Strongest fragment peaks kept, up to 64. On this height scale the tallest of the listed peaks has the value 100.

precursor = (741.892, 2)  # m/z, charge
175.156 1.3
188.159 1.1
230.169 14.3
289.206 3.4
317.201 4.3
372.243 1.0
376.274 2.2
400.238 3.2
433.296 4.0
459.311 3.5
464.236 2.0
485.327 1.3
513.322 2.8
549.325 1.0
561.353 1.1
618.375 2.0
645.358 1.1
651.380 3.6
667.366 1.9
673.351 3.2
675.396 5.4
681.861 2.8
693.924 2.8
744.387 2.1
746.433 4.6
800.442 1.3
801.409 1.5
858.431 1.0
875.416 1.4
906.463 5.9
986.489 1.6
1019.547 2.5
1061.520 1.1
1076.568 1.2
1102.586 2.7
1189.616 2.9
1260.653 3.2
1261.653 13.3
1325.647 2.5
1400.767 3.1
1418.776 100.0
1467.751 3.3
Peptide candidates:
1) [TMT6plex]-SM[Oxidation]IC[Carbamidomethyl]AGGQGK[TMT6plex] (prob. 99%)
Share of listed intensity explained: 32%
Bonds covered: 9 of 9
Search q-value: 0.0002
Protein: Peptidase S1 domain-containing protein (NEMVEDRAFT_v1g105779, A7S5Y0)
Protein's organism: Nematostella vectensis
Neutral mass: 1481.769 Da
Order taken from the database: none
Assigned peaks: 230.169 tag ion | 289.206 a1 | 317.201 b1 | 376.274 y1 | 400.238 b2-CH4SO | 433.296 y2 | 464.236 b2 | 513.322 b3-CH4SO | 549.325 a3 | 561.353 y3 | 618.375 y4 | 673.351 b4-CH4SO | 675.396 y5 | 744.387 b5-CH4SO | 746.433 y6 | 801.409 b6-CH4SO | 858.431 b7-CH4SO | 906.463 y7 | 986.489 b8-CH4SO | 1019.547 y8 | 1102.586 y9-CH4SO

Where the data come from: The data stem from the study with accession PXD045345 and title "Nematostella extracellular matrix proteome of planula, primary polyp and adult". Origin (species): Nematostella vectensis. Cleaved with trypsin. The spectra were recorded on Q Exactive.